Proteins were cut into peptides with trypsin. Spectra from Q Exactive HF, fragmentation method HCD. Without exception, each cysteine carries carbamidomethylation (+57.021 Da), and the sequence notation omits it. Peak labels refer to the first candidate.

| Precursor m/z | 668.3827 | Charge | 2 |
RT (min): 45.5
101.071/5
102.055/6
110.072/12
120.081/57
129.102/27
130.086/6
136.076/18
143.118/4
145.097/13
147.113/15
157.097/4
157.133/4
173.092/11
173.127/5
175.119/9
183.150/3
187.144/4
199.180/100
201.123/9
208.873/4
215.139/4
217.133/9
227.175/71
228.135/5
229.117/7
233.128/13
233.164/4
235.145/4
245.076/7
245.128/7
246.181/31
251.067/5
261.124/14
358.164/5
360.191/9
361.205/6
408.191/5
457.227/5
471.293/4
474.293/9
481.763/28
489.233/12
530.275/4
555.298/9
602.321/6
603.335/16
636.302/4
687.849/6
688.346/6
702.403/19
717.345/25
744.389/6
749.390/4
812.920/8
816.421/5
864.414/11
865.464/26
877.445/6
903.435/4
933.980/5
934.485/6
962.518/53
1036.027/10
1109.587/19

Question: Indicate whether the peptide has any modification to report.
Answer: Negative.

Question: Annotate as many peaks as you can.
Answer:
- y1 +K, 147.113
- y2 +V, 246.181
- y3 +D, 361.205
- y4 +L, 474.293
- y5 +E, 603.335
- y6 +V, 702.403
- y7 +Y, 865.464
- y8 +P, 962.518
- y8++, 481.763
- y9 +F, 1109.587
- y9++, 555.298
- b2 +LI, 227.175
- b4 +FP, 471.293
- y1-H2O, 129.102
- y1-NH3, 130.086
- a2, 199.180
- internal VE-CO, 201.123
- internal FP-CO, 217.133
- internal VE, 229.117
- internal PY-CO, 233.128
- internal FP, 245.128
- internal PY, 261.124
- internal ELD, 358.164
- internal PYV, 360.191
- internal FPY, 408.191
- internal VELD, 457.227
- internal PYVE, 489.233
- internal PYVEL, 602.321
- internal PYVELD, 717.345
- Imm-E, 102.055
- Imm-F, 120.081
- Imm-Y, 136.076

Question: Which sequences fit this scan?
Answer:
1. LIFPYVELDVK [0.99]